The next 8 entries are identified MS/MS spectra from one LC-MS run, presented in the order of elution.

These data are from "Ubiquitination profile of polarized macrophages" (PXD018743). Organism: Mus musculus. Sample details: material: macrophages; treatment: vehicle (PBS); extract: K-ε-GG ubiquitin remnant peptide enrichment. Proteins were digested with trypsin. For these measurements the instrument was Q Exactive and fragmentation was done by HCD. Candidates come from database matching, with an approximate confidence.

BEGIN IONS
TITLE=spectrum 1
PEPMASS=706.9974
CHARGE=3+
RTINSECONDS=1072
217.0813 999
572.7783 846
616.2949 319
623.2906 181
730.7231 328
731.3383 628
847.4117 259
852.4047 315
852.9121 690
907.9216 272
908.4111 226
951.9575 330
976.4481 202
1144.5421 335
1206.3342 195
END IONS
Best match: TDAQK(+114.04)TESPAEGKEQEEK (0.90)
Molecular formula: C85H139N25O38 | Calculated mass: 2117.9713 Da | Residues the ladder does not order: T1-D2, A3-Q4, T6-E7, P9-A10, G12-K18
Annotated peaks: y_7 (847.4117); y_8 +E (976.4481); y_10 +PA (1144.5421); y_10 2+ (572.7783); y_11 2+ +S (616.2949); y_13 2+ +TE (731.3383); y_14 2+ +K(+114.04) (852.4047); y_16 2+ +AQ (951.9575); b_2 +TD (217.0813); y_15-NH3 2+ (907.9216)

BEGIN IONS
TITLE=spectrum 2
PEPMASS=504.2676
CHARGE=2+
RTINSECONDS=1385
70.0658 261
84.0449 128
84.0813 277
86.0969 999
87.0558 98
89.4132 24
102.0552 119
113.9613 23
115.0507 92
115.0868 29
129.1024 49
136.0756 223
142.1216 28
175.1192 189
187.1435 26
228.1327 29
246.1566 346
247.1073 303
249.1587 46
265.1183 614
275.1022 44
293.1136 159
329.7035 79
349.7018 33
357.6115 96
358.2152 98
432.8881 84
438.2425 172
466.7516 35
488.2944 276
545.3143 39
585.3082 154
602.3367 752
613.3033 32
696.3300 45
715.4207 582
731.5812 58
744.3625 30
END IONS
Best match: EYLNK(+114.04)AR (0.99)
Molecular formula: C43H70N14O14 | Calculated mass: 1006.5196 Da | Residues the ladder does not order: E1-Y2
Annotated peaks: y_1 +R (175.1192); y_2 +A (246.1566); y_3 +K(+114.04) (488.2944); y_4 +N (602.3367); y_5 +L (715.4207); y_5 2+ (358.2152); b_2 +EY (293.1136); y_4-NH3 (585.3082); y_5-NH3 2+ (349.7018); b_2-H2O (275.1022); b_5-H2O (744.3625); a_1 (102.0552); a_2 (265.1183); LN internal (228.1327); imm E-H2O (84.0449); imm L/I (86.0969); imm N (87.0558); imm Y (136.0756)

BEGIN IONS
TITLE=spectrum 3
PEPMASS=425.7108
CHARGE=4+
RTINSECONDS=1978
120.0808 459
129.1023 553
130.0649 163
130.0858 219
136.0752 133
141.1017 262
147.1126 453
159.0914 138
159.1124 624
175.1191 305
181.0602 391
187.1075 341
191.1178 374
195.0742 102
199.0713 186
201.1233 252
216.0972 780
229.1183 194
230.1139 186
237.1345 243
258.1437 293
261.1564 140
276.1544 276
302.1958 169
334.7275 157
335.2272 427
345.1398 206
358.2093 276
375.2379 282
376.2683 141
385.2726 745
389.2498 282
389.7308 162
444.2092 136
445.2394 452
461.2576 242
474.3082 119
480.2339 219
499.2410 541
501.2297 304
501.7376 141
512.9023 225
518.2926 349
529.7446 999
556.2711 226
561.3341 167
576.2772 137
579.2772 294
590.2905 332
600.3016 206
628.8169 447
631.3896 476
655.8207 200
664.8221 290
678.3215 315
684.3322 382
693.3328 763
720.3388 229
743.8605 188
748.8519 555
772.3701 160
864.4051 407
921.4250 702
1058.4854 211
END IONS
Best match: VSQEVVHGWC(+57.02)K(+114.04)EK (0.99)
Molecular formula: C73H114N22O23S | Calculated mass: 1698.8148 Da | Residues the ladder does not order: V1-S2
Annotated peaks: y_1 +K (147.1126); y_2 +E (276.1544); y_3 +K(+114.04) (518.2926); y_4 +C(+57.02) (678.3215); y_5 +W (864.4051); y_6 +G (921.4250); y_7 +H (1058.4854); y_7 2+ (529.7446); y_8 2+ +V (579.2772); y_9 2+ +V (628.8169); y_10 2+ +E (693.3328); b_2 +VS (187.1075); b_4 +QE (444.2092); y_1-H2O (129.1023); y_1-NH3 (130.0858); y_2-H2O (258.1437); y_10-H2O 2+ (684.3322); y_11-NH3 2+ (748.8519); a_2 (159.1124); SQE internal (345.1398); VHGW internal (480.2339); imm W (159.0914)

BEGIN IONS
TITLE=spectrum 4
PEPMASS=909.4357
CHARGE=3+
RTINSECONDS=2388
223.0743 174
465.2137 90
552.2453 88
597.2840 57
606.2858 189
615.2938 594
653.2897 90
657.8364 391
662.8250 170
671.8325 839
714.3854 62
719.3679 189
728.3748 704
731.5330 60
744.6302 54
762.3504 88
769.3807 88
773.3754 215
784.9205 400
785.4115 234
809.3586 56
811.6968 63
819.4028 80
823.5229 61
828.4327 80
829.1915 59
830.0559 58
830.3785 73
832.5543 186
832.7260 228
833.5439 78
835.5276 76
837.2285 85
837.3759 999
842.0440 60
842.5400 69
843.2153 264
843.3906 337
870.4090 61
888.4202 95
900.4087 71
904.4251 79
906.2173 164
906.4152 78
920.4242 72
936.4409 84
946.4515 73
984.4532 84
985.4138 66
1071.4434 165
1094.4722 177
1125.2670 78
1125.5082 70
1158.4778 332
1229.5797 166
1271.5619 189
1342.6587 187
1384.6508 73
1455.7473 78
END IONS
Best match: KTDLSSHSQTSGILLSSM(+15.99)PSTSK(+114.04)M(+15.99)G (0.90)
Molecular formula: C110H188N32O44S2 | Calculated mass: 2725.2899 Da | Residues the ladder does not order: K1-H7, S8-G12, S17-M18, P19-S20, M24-G25
Annotated peaks: y_2 +M(+15.99)G (223.0743); y_3 +K(+114.04) (465.2137); y_4 +S (552.2453); y_5 +T (653.2897); y_7 +PS (837.3759); y_9 +SM(+15.99) (1071.4434); y_10 +S (1158.4778); y_11 +L (1271.5619); y_12 +L (1384.6508); b_7 (769.3807); b_12 (1229.5797); b_12 2+ (615.2938); b_13 +I (1342.6587); b_13 2+ (671.8325); b_14 +L (1455.7473); b_14 2+ (728.3748); b_15 2+ +L (784.9205); b_16 2+ +S (828.4327); y_7-CH4SO (773.3754); y_10-CH4SO (1094.4722); b_12-H2O 2+ (606.2858); b_13-H2O 2+ (662.8250); b_14-H2O 2+ (719.3679); PSTSK(+114.04)M(+15.99) internal (762.3504)

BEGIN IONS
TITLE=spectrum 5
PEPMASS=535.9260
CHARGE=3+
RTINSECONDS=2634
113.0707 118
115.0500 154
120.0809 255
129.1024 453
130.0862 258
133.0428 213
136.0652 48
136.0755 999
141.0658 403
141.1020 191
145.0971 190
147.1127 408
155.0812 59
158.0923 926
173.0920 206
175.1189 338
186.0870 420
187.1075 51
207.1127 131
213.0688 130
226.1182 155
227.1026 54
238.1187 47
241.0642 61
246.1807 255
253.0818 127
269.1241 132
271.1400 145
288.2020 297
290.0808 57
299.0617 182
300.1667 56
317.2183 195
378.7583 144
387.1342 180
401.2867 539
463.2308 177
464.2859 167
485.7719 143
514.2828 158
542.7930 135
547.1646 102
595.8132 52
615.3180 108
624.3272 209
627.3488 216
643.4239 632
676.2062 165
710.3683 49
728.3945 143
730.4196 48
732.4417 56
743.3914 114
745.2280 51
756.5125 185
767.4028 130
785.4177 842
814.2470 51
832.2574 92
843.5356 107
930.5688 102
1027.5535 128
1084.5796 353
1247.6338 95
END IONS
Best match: C(+57.02)PEC(+57.02)ESSLK(+114.04)LIR (0.90)
Molecular formula: C65H112N20O23S2 | Calculated mass: 1604.7651 Da | Residues the ladder does not order: C1-E3
Annotated peaks: y_1 +R (175.1189); y_2 +I (288.2020); y_3 +L (401.2867); y_4 +K(+114.04) (643.4239); y_5 +L (756.5125); y_5 2+ (378.7583); y_6 +S (843.5356); y_7 +S (930.5688); b_3 +C(+57.02)PE (387.1342); b_4 +C(+57.02) (547.1646); b_5 +E (676.2062); y_1-NH3 (158.0923); b_6-H2O (745.2280); b_7-H2O (832.2574); a_1 (133.0428)

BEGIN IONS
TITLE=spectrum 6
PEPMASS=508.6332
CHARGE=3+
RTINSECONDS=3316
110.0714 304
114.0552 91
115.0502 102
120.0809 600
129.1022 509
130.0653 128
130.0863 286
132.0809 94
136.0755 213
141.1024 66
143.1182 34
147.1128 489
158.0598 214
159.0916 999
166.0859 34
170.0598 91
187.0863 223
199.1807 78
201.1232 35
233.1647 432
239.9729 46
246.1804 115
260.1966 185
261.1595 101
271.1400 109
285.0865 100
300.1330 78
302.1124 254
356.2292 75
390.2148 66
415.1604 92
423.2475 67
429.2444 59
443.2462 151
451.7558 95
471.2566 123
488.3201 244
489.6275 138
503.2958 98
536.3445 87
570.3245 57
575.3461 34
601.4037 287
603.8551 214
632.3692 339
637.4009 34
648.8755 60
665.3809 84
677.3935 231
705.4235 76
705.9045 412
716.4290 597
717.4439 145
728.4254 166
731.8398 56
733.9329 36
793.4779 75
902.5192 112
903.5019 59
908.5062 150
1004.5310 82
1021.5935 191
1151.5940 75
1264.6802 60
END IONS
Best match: LFK(+114.04)IDKEYLLK (0.99)
Molecular formula: C73H118N16O19 | Calculated mass: 1522.8759 Da | Residues the ladder does not order: none
Annotated peaks: y_1 +K (147.1128); y_2 +L (260.1966); y_4 +YL (536.3445); y_5 +E (665.3809); y_6 +K (793.4779); y_7 +D (908.5062); y_8 +I (1021.5935); y_9 2+ +K(+114.04) (632.3692); y_10 2+ +F (705.9045); b_2 +LF (261.1595); b_3 +K(+114.04) (503.2958); b_8 (1151.5940); b_9 +L (1264.6802); y_1-H2O (129.1022); y_1-NH3 (130.0863); a_2 (233.1647); K(+114.04)ID internal (471.2566); imm F (120.0809); imm Y (136.0755)

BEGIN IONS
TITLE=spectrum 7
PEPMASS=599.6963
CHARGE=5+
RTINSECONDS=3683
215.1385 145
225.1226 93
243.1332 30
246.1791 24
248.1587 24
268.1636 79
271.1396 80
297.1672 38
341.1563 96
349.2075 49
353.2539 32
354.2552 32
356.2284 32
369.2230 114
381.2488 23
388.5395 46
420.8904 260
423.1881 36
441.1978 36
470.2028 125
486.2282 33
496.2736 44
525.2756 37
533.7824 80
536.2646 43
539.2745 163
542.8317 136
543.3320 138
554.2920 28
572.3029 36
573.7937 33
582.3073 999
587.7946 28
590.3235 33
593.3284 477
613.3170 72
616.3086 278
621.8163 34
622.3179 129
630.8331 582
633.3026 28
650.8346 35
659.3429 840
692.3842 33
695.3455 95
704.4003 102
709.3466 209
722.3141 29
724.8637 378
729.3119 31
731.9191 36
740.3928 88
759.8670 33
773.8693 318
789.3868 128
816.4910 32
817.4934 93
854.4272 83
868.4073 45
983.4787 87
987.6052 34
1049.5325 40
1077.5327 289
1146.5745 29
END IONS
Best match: LK(+114.04)HGHFGWPGWEMGPPGNWSPRPPR (0.90)
Molecular formula: C139H192N42O32S | Calculated mass: 2993.4409 Da | Residues the ladder does not order: L1-K2, H3-W8, G17-R22, P23-R25
Annotated peaks: y_3 +PPR (369.2230); y_9 2+ (533.7824); y_10 2+ +P (582.3073); y_10 3+ (388.5395); y_11 2+ +P (630.8331); y_11 3+ (420.8904); y_12 2+ +G (659.3429); y_13 2+ +M (724.8637); y_14 2+ +E (789.3868); b_2 +LK(+114.04) (356.2284); b_8 (1077.5327); b_8 2+ (539.2745); b_9 2+ +P (587.7946); b_10 2+ +G (616.3086); b_11 2+ +W (709.3466); b_12 2+ +E (773.8693); y_6-NH3 (692.3842); y_9-NH3 (1049.5325); y_10-NH3 (1146.5745); y_10-NH3 2+ (573.7937); y_11-NH3 2+ (622.3179); y_12-NH3 2+ (650.8346); PGWE internal (470.2028)

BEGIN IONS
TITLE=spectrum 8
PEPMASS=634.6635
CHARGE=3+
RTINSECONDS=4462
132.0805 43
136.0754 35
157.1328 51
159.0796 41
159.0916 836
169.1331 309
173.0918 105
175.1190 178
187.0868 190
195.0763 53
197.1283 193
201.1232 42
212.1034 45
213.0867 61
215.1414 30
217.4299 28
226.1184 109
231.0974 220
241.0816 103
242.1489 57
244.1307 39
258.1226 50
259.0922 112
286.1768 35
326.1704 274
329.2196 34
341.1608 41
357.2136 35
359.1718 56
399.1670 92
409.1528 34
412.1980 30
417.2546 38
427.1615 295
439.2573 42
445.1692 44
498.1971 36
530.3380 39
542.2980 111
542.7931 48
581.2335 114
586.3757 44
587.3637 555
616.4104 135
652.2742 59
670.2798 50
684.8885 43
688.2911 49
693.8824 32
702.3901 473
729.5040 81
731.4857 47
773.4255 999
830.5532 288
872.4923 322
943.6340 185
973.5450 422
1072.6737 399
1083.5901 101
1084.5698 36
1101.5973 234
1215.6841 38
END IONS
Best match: EEWATAIQTVADGLK(+114.04)R (0.99)
Molecular formula: C82H132N24O28 | Calculated mass: 1900.9643 Da | Residues the ladder does not order: T5-A6
Annotated peaks: y_1 +R (175.1190); y_2 +K(+114.04) (417.2546); y_3 +L (530.3380); y_4 +G (587.3637); y_5 +D (702.3901); y_6 +A (773.4255); y_7 +V (872.4923); y_8 +T (973.5450); y_9 +Q (1101.5973); y_12 2+ +TAI (693.8824); b_2 +EE (259.0922); b_3 +W (445.1692); b_6 +ATA (688.2911); y_9-H2O (1083.5901); y_9-NH3 (1084.5698); y_9-H2O 2+ (542.2980); y_9-NH3 2+ (542.7931); y_12-H2O 2+ (684.8885); b_2-H2O (241.0816); b_3-H2O (427.1615); b_4-H2O (498.1971); b_6-H2O (670.2798); a_2 (231.0974); AT internal (173.0918); TV internal (201.1232); ATA-H2O internal (226.1184); IQ internal (242.1489); ATA internal (244.1307); WA internal (258.1226); TAI internal (286.1768); WAT-H2O internal (341.1608); ATAI internal (357.2136); WAT internal (359.1718); imm W (159.0916)